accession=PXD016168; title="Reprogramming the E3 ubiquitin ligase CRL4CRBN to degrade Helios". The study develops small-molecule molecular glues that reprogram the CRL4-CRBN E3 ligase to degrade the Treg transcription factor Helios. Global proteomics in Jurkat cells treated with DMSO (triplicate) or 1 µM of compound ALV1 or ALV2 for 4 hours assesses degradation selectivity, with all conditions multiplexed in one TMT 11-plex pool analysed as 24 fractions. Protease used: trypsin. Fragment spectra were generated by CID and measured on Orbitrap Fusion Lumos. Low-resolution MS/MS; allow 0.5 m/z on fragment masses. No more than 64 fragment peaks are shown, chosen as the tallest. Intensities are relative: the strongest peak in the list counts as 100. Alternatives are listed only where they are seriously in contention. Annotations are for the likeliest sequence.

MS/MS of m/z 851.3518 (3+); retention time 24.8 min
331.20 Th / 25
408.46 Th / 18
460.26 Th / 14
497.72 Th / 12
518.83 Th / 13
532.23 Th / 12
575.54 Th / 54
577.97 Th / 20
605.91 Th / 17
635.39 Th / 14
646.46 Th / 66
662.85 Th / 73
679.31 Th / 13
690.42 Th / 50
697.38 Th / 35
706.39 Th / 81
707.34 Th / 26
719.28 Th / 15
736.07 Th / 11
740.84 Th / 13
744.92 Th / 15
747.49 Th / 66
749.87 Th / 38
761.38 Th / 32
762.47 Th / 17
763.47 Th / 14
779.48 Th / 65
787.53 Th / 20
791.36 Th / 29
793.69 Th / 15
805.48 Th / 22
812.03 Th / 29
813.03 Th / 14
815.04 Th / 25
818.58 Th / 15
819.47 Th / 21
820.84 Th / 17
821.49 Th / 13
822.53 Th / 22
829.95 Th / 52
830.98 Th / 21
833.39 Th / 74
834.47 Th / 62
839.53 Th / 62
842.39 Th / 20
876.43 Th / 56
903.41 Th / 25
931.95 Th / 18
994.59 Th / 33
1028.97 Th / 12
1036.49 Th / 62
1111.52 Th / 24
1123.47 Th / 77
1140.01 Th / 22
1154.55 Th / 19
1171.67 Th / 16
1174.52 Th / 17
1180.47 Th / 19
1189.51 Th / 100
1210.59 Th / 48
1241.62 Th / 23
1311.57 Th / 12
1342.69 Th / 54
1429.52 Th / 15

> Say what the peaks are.
- b20²⁺, 1189.51
- b11-H2O²⁺, 706.39
- y10, 1123.47
- b10-H2O²⁺, 662.85
- b4, 646.46
- b5, 747.49
- y9, 1036.49
- y8, 876.43
- y5, 575.54
- b10, 1342.69
- b13-H2O²⁺, 829.95
- y6, 690.42
- y11, 1210.59
- b12-H2O²⁺, 749.87
- b7, 994.59
- y7, 761.38
- y16²⁺, 903.41
- y3 or a1, 331.20
- b18²⁺, 1111.52
- b9, 1241.62
- b19²⁺, 1140.01
- b8²⁺, 577.97
- b8, 1154.55
- b15²⁺, 931.95
- y7 iso1, 762.47
- y11²⁺, 605.91
- y4, 460.26
- y9²⁺, 518.83
- y12, 1311.57

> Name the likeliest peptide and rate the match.
(tmt)-ESSITSC(cam)C(cam)STSSC(cam)DADDEGVR (99%)

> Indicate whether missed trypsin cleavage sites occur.
There are none.

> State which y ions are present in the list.
y4, y5, y6, y7, y8, y9, y10, y11, y12 and y16.

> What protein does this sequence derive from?
Leucine carboxyl methyltransferase 1 (LCMT1, Q9UIC8), residues 7 to 27.